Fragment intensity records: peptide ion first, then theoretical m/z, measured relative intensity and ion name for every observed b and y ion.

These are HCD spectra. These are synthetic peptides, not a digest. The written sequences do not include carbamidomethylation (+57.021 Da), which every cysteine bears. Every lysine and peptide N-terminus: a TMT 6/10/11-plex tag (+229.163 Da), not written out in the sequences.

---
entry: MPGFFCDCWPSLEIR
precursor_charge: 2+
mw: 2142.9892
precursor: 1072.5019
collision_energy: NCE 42
mzs: [175.119, 288.203, 361.211, 417.246, 458.263, 515.285, 530.330, 617.362, 662.353, 714.414, 809.422, 900.494, 1060.524, 1084.479, 1175.551, 1244.510, 1335.582, 1482.650, 1783.793]
intensities: [0.71, 0.75, 1.00, 0.05, 0.06, 0.20, 0.09, 0.06, 0.23, 0.44, 0.13, 0.13, 0.50, 0.12, 0.05, 0.06, 0.05, 0.04, 0.06]
annotation: ["y(1)", "y(2)", "b(1)", "y(3)", "b(2)", "b(3)", "y(4)", "y(5)", "b(4)", "y(6)", "b(5)", "y(7)", "y(8)", "b(7)", "y(9)", "b(8)", "y(10)", "y(11)", "y(14)"]

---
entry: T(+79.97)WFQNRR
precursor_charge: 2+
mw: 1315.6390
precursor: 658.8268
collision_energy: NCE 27
mzs: [175.119, 331.220, 411.184, 445.263, 453.738, 720.390, 744.332, 872.391, 906.469, 1142.535]
intensities: [1.00, 0.08, 0.35, 0.04, 0.06, 0.06, 0.02, 0.03, 0.16, 0.07]
annotation: ["y(1)", "y(2)", "b(1)", "y(3)", "y(6)²⁺", "y(5)", "b(3)", "b(4)", "y(6)", "b(6)"]

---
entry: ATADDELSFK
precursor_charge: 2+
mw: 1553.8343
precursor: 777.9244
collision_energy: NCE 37
mzs: [301.207, 376.276, 402.255, 473.292, 523.344, 588.319, 610.376, 703.346, 723.460, 832.389, 852.503, 945.473, 967.530, 1032.505, 1082.557, 1153.594, 1179.573, 1254.641]
intensities: [0.65, 0.66, 0.37, 0.18, 0.42, 0.66, 0.59, 1.00, 0.31, 0.59, 0.41, 0.34, 0.35, 0.28, 0.15, 0.14, 0.08, 0.23]
annotation: ["b(1)", "y(1)", "b(2)", "b(3)", "y(2)", "b(4)", "y(3)", "b(5)", "y(4)", "b(6)", "y(5)", "b(7)", "y(6)", "b(8)", "y(7)", "y(8)", "b(9)", "y(9)"]

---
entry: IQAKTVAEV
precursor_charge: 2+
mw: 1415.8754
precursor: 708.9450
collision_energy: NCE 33
mzs: [247.129, 318.166, 343.254, 450.308, 471.313, 500.831, 542.350, 550.366, 585.884, 650.405, 875.540, 899.608, 946.577, 1074.636]
intensities: [0.01, 0.01, 0.33, 0.15, 0.14, 0.29, 0.06, 0.75, 0.63, 1.00, 0.04, 0.01, 0.05, 0.13]
annotation: ["y(2)", "y(3)", "b(1)", "b(4)²⁺", "b(2)", "b(5)²⁺", "b(3)", "b(6)²⁺", "b(7)²⁺", "b(8)²⁺", "y(6)", "b(4)", "y(7)", "y(8)"]

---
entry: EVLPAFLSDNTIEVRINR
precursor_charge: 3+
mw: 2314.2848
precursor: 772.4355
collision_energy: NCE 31
mzs: [175.119, 279.677, 289.162, 329.211, 359.213, 393.733, 402.246, 450.275, 458.281, 500.799, 557.820, 571.365, 615.333, 657.415, 658.849, 715.392, 739.455, 786.458, 788.926, 824.444, 872.971, 886.524, 899.542, 929.513, 957.530, 979.047, 999.608, 1014.072, 1071.094, 1086.640, 1114.633, 1201.667, 1229.660, 1315.710, 1316.692, 1658.884]
intensities: [0.25, 0.04, 0.03, 0.38, 0.17, 0.01, 0.06, 0.05, 0.22, 0.06, 1.00, 0.43, 0.04, 0.04, 0.04, 0.07, 0.35, 0.17, 0.03, 0.02, 0.44, 0.29, 0.04, 0.18, 0.08, 0.24, 0.11, 0.03, 0.32, 0.04, 0.05, 0.31, 0.03, 0.03, 0.04, 0.06]
annotation: ["y(1)", "y(4)²⁺", "y(2)", "y(5)²⁺", "b(1)", "y(6)²⁺", "y(3)", "y(7)²⁺", "b(2)", "y(8)²⁺", "y(9)²⁺", "b(3)", "y(10)²⁺", "y(5)", "y(11)²⁺", "y(12)²⁺", "b(5)", "y(6)", "y(13)²⁺", "y(14)²⁺", "y(15)²⁺", "b(6)", "y(7)", "y(16)²⁺", "b(15)²⁺", "y(17)²⁺", "b(7)", "b(16)²⁺", "b(17)²⁺", "b(8)", "y(9)", "b(9)", "y(10)", "b(10)", "y(11)", "b(13)"]

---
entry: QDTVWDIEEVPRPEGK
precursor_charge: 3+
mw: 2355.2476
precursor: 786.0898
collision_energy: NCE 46
mzs: [330.200, 358.229, 376.276, 433.297, 456.777, 473.256, 506.311, 562.340, 570.832, 574.303, 659.393, 673.372, 691.896, 859.451, 912.546, 974.478, 1011.615, 1087.562, 1216.605, 1269.700, 1345.647, 1382.784, 1497.811, 1683.890]
intensities: [0.03, 0.43, 0.46, 0.41, 0.07, 1.00, 0.08, 0.14, 0.04, 0.61, 0.72, 0.51, 0.06, 0.05, 0.11, 0.61, 0.06, 0.07, 0.05, 0.03, 0.02, 0.03, 0.03, 0.02]
annotation: ["y(4)²⁺", "b(1)", "y(1)", "y(2)", "y(6)²⁺", "b(2)", "y(7)²⁺", "y(3)", "y(8)²⁺", "b(3)", "y(4)", "b(4)", "y(10)²⁺", "b(5)", "y(6)", "b(6)", "y(7)", "b(7)", "b(8)", "y(9)", "b(9)", "y(10)", "y(11)", "y(12)"]

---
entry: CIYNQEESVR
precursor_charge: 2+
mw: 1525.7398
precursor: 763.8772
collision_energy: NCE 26
mzs: [175.119, 274.187, 361.219, 390.201, 490.262, 503.285, 619.305, 666.348, 747.363, 780.391, 861.406, 908.450, 1024.469, 1037.492, 1137.553, 1166.535, 1253.567, 1352.635]
intensities: [1.00, 0.10, 0.79, 0.95, 0.75, 0.73, 0.14, 0.48, 0.20, 0.32, 0.37, 0.31, 0.87, 0.85, 0.79, 0.77, 0.32, 0.36]
annotation: ["y(1)", "y(2)", "y(3)", "b(1)", "y(4)", "b(2)", "y(5)", "b(3)", "y(6)", "b(4)", "y(7)", "b(5)", "y(8)", "b(6)", "y(9)", "b(7)", "b(8)", "b(9)"]

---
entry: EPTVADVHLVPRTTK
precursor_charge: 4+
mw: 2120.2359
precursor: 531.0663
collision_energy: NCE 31
mzs: [359.213, 376.276, 394.250, 416.266, 427.273, 465.800, 489.294, 515.298, 522.342, 539.790, 557.313, 590.872, 596.332, 640.406, 656.382, 697.919, 727.419, 733.438, 842.446, 941.514]
intensities: [0.12, 0.18, 0.59, 0.12, 0.59, 0.24, 0.12, 0.12, 1.00, 0.12, 0.24, 0.65, 0.06, 0.12, 0.24, 0.18, 0.06, 0.24, 0.76, 0.24]
annotation: ["b(1)", "y(1)", "y(8)³⁺", "y(5)²⁺", "y(9)³⁺", "y(6)²⁺", "y(11)³⁺", "b(12)³⁺", "y(7)²⁺", "b(8)²⁺", "b(3)", "y(8)²⁺", "b(9)²⁺", "y(9)²⁺", "b(4)", "y(10)²⁺", "b(5)", "y(11)²⁺", "b(6)", "b(7)"]

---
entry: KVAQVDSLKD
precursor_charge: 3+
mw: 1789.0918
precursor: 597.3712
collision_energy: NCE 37
mzs: [134.045, 294.218, 343.752, 379.270, 443.300, 491.303, 492.834, 550.347, 587.428, 593.863, 604.387, 650.405, 686.497, 691.419, 757.534, 806.446, 885.592, 905.514, 984.661, 1033.573, 1099.688, 1104.610, 1186.720, 1203.678, 1299.804]
intensities: [0.01, 0.33, 0.36, 0.56, 0.98, 0.37, 0.22, 1.00, 0.18, 0.35, 0.14, 0.12, 0.07, 0.57, 0.10, 0.37, 0.09, 0.16, 0.03, 0.09, 0.07, 0.09, 0.05, 0.05, 0.02]
annotation: ["y(1)", "b(1)²⁺", "b(2)²⁺", "b(3)²⁺", "b(4)²⁺", "y(2)", "b(5)²⁺", "b(6)²⁺", "b(1)", "b(7)²⁺", "y(3)", "b(8)²⁺", "b(2)", "y(4)", "b(3)", "y(5)", "b(4)", "y(6)", "b(5)", "y(7)", "b(6)", "y(8)", "b(7)", "y(9)", "b(8)"]

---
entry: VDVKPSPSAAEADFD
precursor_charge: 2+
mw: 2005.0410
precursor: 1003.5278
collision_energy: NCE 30
mzs: [281.113, 329.239, 444.266, 543.334, 634.884, 670.403, 705.922, 770.443, 805.961, 863.475, 900.592, 922.379, 937.009, 1084.677, 1106.464, 1339.799, 1410.836, 1463.722, 1539.878, 1562.790]
intensities: [0.05, 0.07, 0.22, 0.08, 0.10, 0.18, 0.24, 0.52, 0.28, 1.00, 0.19, 0.04, 0.20, 0.05, 0.06, 0.01, 0.01, 0.02, 0.01, 0.02]
annotation: ["y(2)", "b(1)", "b(2)", "b(3)", "b(8)²⁺", "b(9)²⁺", "b(10)²⁺", "b(11)²⁺", "b(12)²⁺", "b(13)²⁺", "b(4)", "y(9)", "b(14)²⁺", "b(6)", "y(11)", "b(9)", "b(10)", "y(12)", "b(11)", "y(13)"]

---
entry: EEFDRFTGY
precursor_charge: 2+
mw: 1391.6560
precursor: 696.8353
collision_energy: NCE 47
mzs: [182.081, 239.103, 340.150, 359.213, 453.730, 488.255, 635.324, 643.320, 750.351, 758.347, 905.415, 1034.458]
intensities: [0.35, 0.20, 0.04, 0.56, 0.06, 1.00, 0.34, 0.29, 0.80, 0.03, 0.06, 0.06]
annotation: ["y(1)", "y(2)", "y(3)", "b(1)", "b(5)²⁺", "b(2)", "b(3)", "y(5)", "b(4)", "y(6)", "y(7)", "y(8)"]

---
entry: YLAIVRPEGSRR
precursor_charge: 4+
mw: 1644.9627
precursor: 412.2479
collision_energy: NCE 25
mzs: [175.119, 238.140, 351.188, 357.212, 380.891, 393.234, 418.586, 478.773, 491.291, 506.318, 535.315, 570.833, 577.355, 586.355, 614.866, 627.375, 690.439]
intensities: [0.28, 1.00, 0.20, 0.06, 0.07, 0.40, 0.09, 0.31, 0.19, 0.43, 0.30, 0.30, 0.60, 0.77, 0.04, 0.29, 0.15]
annotation: ["y(1)", "y(4)²⁺", "y(6)²⁺", "y(9)³⁺", "y(10)³⁺", "b(1)", "y(11)³⁺", "y(8)²⁺", "b(11)³⁺", "b(2)", "y(9)²⁺", "y(10)²⁺", "b(3)", "b(8)²⁺", "b(9)²⁺", "y(11)²⁺", "b(4)"]